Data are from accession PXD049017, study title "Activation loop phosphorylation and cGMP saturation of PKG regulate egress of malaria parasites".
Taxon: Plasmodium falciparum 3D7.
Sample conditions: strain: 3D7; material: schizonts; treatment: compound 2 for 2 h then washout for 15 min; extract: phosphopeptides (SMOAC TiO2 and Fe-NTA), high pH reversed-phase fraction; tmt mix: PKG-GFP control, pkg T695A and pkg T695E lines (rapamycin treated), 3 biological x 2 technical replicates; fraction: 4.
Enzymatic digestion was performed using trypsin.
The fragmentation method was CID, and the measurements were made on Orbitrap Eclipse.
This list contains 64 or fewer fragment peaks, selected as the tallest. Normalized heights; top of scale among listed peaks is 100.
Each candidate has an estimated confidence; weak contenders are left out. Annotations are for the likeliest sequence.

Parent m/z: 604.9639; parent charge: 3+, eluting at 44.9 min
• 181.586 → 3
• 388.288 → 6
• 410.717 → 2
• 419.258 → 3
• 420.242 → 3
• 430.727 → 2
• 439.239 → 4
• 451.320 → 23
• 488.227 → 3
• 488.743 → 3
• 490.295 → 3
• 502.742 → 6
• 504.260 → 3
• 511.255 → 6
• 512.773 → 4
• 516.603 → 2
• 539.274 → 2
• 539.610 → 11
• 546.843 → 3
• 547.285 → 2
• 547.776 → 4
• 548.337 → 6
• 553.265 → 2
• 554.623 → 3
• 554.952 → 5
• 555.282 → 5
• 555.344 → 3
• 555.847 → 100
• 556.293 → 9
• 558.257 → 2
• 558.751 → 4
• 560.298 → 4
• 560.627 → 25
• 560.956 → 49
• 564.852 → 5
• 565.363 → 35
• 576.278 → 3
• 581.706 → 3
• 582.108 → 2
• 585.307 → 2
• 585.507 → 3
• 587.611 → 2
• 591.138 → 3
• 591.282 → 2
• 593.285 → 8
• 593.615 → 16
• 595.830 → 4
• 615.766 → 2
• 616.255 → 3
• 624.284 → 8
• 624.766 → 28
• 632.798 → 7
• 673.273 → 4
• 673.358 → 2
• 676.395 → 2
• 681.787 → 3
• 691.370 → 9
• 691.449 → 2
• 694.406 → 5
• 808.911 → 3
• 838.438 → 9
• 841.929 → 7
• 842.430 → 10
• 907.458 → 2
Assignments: 451.320 (y1) | 565.363 (y2) | 694.406 (y3) | 488.227 (y5^2) | 419.258 (b1) | 490.295 (b2) | 691.370 (b4) | 838.438 (b5) | 548.337 (y2-NH3) | 676.395 (y3-H2O) | 439.239 (y5-H3PO4^2) | 512.773 (y6-H3PO4^2) | 556.293 (y7-H3PO4^2) | 673.358 (b4-H2O) | 907.458 (b6-H3PO4)
Potential peptides:
* [TMTpro]-NANSFS[Phospho]NENK[TMTpro] 0.99
Modified residues: a TMTpro tag on the N-terminus, phosphorylation on S6 and a TMTpro tag on K10
Molecular formula: C61[13C]14H120N17[15N]4O28P
Theoretical neutral mass: 1811.8700 Da
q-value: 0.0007
Observed mass: 1811.870 Da